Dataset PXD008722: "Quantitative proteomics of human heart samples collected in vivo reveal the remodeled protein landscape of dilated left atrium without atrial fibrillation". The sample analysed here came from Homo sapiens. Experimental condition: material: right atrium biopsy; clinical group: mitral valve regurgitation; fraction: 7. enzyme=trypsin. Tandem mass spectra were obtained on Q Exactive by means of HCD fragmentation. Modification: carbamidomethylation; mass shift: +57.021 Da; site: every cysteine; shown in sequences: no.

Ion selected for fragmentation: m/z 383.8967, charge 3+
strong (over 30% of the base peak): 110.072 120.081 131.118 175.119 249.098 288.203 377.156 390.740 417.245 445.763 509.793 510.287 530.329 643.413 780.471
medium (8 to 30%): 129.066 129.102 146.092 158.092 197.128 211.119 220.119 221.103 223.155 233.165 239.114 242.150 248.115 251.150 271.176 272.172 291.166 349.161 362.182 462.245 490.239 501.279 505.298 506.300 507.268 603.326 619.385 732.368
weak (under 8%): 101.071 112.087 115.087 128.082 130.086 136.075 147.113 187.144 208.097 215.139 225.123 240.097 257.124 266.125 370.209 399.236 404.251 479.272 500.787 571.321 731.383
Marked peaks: 175.119 y1; 288.203 y2; 417.245 y3; 530.329 y4; 643.413 y5; 780.471 y6; 390.740 y6^2; 242.150 b2; 370.209 b3; 507.268 b4; 158.092 y1-17; 271.176 y2-17; 399.236 y3-18; 445.763 y7-18^2; 509.793 y8-18^2; 510.287 y8-17^2; 225.123 b2-17; 490.239 b4-17; 603.326 b5-17; 479.272 a4; 223.155 internal HL-28; 251.150 internal HL; 257.124 internal QQ; 266.125 internal QH; 101.071 imm Q; 110.072 imm H; 112.087 imm R-17
Proposed peptide: LQQHLLEIR, probability 0.99
Monoisotopic mass: 1148.6666 Da | Share of listed intensity explained: 60% | Bond coverage: 7 of 8 | Organism: Homo sapiens | Measured neutral mass: 1148.668 Da | Order not fixed by the main ion series: L1-Q2